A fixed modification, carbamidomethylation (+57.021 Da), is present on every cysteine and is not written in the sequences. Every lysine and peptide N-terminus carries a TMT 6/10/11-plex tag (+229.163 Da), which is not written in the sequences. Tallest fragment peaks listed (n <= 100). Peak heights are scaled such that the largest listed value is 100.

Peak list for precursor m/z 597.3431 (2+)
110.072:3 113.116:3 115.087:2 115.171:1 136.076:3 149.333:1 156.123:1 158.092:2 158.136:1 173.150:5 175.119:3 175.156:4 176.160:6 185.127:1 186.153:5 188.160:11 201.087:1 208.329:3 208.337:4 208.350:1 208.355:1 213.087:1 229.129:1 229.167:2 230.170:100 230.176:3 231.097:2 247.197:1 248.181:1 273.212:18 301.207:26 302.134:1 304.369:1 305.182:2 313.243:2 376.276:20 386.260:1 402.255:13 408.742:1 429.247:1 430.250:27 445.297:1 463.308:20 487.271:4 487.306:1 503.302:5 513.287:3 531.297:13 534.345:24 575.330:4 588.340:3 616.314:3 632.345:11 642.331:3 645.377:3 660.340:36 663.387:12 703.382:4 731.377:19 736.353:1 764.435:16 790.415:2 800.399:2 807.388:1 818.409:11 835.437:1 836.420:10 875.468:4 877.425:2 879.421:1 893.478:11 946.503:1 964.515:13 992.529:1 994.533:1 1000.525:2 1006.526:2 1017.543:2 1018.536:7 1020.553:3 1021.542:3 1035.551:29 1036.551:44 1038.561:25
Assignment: AETEASK
Reliability: 0.99
Other contenders: none found
Calculated mass: 1192.6705 Da
Intensity explained: 63%
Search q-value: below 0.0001
Observed mass: 1192.672 Da
Fragment ions: 201.087: EA internal | 213.087: ET-H2O internal | 230.170: whole tag | 231.097: ET internal | 273.212: a1 | 301.207: b1 | 302.134: TEA internal | 376.276: y1 | 402.255: a2 | 430.250: b2 | 445.297: y2-H2O | 463.308: y2 | 503.302: a3 | 513.287: b3-H2O | 531.297: b3 | 534.345: y3 | 588.340: p-H2O²⁺ | 632.345: a4 | 642.331: b4-H2O | 645.377: y4-H2O | 660.340: b4 | 663.387: y4 | 703.382: a5 | 731.377: b5 | 764.435: y5 | 790.415: a6 | 800.399: b6-H2O | 818.409: b6 | 875.468: y6-H2O | 893.478: y6

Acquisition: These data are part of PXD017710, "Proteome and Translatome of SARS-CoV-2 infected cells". Source species: Homo sapiens. Recorded for this sample: run type: fraction series; material: cells; fraction: 2. Proteins were subjected to digestion with trypsin. The instrument was Q Exactive HF, and the fragmentation method was HCD.